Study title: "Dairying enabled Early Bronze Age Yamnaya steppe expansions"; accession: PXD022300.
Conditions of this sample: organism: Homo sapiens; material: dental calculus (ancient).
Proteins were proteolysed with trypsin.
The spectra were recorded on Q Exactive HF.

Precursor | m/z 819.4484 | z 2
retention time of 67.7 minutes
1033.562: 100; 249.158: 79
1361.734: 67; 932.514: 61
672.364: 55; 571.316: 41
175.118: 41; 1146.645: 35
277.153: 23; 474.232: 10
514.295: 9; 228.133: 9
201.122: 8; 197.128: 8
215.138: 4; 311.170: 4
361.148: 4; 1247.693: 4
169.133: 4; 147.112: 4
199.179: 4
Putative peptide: LYGGTLTLFTGPLER (99%)
Modified residues: none
Chemical formula: C76H120N18O22
Error: -0.1 ppm
Explained intensity: 94%
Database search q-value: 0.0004
Annotated peaks:
y1	175.118
TL-H2O internal	197.128
TL internal	215.138
a2	249.158
b2	277.153
b5-H2O	474.232
y4	514.295
y5	571.316
y6	672.364
y8	932.514
y9	1033.562
y10	1146.645
y11	1247.693
y13	1361.734